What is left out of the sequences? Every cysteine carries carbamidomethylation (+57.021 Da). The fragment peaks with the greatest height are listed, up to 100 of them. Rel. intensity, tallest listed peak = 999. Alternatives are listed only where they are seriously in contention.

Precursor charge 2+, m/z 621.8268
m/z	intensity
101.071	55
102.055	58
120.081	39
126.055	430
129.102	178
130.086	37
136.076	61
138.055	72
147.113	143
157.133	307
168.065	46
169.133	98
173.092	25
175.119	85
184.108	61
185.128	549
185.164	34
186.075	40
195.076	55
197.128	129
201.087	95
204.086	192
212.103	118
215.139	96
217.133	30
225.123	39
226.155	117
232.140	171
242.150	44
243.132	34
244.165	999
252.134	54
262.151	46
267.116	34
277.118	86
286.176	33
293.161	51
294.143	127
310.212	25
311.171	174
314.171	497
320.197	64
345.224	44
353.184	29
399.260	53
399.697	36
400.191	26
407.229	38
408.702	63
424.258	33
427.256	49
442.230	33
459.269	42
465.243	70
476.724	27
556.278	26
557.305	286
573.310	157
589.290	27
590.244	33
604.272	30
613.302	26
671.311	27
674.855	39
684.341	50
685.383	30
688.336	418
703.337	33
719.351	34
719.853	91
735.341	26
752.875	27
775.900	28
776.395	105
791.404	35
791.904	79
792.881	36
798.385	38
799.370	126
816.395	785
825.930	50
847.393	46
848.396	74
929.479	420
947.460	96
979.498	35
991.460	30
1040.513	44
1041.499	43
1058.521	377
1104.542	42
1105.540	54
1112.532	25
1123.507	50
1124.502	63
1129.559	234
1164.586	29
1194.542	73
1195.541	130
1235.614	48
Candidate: IAEIQDNNIGR [confident, 99%]
Mass error: +2.1 ppm
Backbone bonds with an ion: 10 of 10
Observed mass: 1241.639 Da
Order taken from the database: none
Explained peaks: 101.071 immonium Q; 102.055 immonium E; 157.133 a2; 173.092 internal-AE-CO; 175.119 y1; 185.128 b2; 201.087 internal-AE; 215.139 internal-EI-CO; 225.123 internal-EI-H2O; 232.140 y2; 242.150 internal-IQ; 243.132 internal-EI; 286.176 a3; 314.171 b3; 345.224 y3; 399.260 a4; 399.697 y7-H2O(2+); 400.191 y7-NH3(2+); 408.702 y7(2+); 427.256 b4; 442.230 internal-AEIQ; 459.269 y4; 465.243 y8(2+); 556.278 y5-NH3; 573.310 y5; 671.311 y6-NH3; 688.336 y6; 798.385 y7-H2O; 799.370 y7-NH3; 816.395 y7; 929.479 y8; 1040.513 y9-H2O; 1041.499 y9-NH3; 1058.521 y9; 1112.532 y10-NH3; 1129.559 y10

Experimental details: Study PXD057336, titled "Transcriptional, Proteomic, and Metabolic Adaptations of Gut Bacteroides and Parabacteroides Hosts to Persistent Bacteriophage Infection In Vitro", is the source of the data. For digestion, trypsin was used. Setup: Orbitrap Exploris 480, HCD.